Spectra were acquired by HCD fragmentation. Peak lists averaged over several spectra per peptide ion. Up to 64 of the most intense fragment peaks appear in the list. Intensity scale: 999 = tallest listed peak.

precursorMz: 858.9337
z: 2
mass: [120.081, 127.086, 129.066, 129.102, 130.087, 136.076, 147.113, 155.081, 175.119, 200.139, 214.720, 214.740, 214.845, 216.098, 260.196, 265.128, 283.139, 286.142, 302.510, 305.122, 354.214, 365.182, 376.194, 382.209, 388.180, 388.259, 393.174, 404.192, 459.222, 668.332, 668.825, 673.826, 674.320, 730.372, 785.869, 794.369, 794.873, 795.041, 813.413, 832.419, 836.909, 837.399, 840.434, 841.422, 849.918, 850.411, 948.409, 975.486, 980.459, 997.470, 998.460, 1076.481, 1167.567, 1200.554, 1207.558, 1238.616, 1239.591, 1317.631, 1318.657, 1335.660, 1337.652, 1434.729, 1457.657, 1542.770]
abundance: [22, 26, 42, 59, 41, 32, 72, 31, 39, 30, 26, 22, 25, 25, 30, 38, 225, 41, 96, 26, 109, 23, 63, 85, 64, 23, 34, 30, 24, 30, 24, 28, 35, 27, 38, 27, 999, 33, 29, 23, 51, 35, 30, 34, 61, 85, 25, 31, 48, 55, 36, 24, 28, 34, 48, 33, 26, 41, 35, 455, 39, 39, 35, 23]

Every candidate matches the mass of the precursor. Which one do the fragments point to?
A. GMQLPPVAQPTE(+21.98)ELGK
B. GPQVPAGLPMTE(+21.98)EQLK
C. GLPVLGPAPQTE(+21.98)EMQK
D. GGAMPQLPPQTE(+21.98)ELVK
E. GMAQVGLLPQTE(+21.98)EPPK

Option: B; peptide: GPQVPAGLPMTE(+21.98)EQLK.

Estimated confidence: very high, 99%
Assignments: y12 = 1335.660, b3 = 283.139, a4 = 354.214, parent-NH3++ = 850.411, b4 = 382.209, y1 = 147.113, parent-H2O++ = 849.918, y1-H2O = 129.102, y8 = 997.470, y1-NH3 = 130.087, y12-H2O = 1317.631, y13 = 1434.729, b3-H2O = 265.128, y8 isotope = 998.460, b14 = 1457.657, b12 = 1200.554, y11 = 1238.616, b2 = 155.081, y2 = 260.196, y5 = 668.332, y10 = 1167.567, a2 = 127.086, y3 = 388.259, b4-NH3 = 365.182